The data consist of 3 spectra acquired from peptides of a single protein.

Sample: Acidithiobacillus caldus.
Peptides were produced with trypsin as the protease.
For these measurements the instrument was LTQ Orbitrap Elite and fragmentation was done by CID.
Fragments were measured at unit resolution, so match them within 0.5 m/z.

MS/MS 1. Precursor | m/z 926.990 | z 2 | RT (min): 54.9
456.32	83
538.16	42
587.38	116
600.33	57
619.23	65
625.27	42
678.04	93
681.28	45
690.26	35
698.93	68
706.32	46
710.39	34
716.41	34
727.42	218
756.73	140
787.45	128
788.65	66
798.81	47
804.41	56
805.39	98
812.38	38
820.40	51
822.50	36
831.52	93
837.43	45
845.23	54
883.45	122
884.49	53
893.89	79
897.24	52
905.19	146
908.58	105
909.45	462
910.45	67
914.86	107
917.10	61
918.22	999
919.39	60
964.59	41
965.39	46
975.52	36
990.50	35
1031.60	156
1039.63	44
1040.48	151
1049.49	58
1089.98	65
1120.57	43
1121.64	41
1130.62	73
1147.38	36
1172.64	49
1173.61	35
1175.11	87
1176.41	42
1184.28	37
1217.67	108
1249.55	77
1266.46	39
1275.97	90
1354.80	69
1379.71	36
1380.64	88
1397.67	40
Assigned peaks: y4 (456.32), y5 +M (587.38), y6 +E (716.41), y7 +A (787.45), y9 +IM (1031.60), y10 +V (1130.62), y11 +S (1217.67), y12 +H (1354.80), y12++ (678.04), b7 (822.50), b12 (1397.67), b5-NH3 (619.23), b6-NH3 (706.32), b7-H2O (804.41), b7-NH3 (805.39), b9-NH3 (1049.49), b10-NH3 (1120.57), b11-NH3 (1249.55), b12-H2O (1379.71), b12-NH3 (1380.64), p-H2O++ (918.22)
Best hit: QQLEHSVIMAEMPVIK (confident, 99%)

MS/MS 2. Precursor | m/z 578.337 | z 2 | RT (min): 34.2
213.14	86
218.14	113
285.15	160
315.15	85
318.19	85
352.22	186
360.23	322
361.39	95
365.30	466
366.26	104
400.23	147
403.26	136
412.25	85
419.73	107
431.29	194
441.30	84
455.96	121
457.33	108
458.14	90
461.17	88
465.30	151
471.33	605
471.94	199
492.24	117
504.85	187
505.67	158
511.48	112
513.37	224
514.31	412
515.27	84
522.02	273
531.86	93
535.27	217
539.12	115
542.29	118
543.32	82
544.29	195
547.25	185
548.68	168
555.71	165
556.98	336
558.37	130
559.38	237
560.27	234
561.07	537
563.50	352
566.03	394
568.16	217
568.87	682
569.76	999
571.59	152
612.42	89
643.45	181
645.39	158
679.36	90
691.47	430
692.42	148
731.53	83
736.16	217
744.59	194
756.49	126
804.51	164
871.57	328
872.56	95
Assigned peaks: y3 +PRK (400.23), y4 +G (457.33), y5 +S (544.29), y6 +F (691.47), y7 +I (804.51), y8++ +H (471.33), y9++ +T (522.02), b3 +ITH (352.22), b4 +I (465.30), b5 +F (612.42), b7 +SG (756.49), y2-H2O (285.15), p-H2O++ (569.76), y6 13C (692.42)
Best hit: ITHIFSGPRK (confident, 99%)

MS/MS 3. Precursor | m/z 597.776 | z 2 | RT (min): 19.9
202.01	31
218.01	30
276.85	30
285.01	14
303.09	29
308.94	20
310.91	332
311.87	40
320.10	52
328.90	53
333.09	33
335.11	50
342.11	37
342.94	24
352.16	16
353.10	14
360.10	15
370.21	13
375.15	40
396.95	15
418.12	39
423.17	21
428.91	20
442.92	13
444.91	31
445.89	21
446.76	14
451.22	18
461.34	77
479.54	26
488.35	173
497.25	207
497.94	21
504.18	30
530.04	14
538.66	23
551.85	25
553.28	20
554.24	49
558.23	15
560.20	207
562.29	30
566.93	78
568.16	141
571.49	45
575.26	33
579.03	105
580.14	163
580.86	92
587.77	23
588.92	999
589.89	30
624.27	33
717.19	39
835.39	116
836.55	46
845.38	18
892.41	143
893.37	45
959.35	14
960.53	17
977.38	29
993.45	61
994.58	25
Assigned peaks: y2 +AK (218.01), y3 +D (333.09), y4 +Q (461.34), y5 +Y (624.27), y7 +PN (835.39), y8 +G (892.41), y9 +T (993.45), y9++ (497.25), b2 +SN (202.01), b3 +T (303.09), b9 (977.38), y9-H2O++ (488.35), b4-H2O (342.11), b6-H2O (553.28), b7-NH3 (717.19), b9-H2O (959.35), p-H2O++ (588.92), y7 13C (836.55), y8 13C (893.37), y9 13C (994.58)
Best hit: SNTGPNYQDAK (confident, 99%)

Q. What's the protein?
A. Outer membrane protein assembly factor BamC (BAE27_00715, A0A1E7YVW8).

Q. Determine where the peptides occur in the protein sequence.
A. SNTGPNYQDAK (30-40), QQLEHSVIMAEMPVIK (232-247), ITHIFSGPRK (320-329).

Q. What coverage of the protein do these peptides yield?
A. 37 out of 385 residues (10%).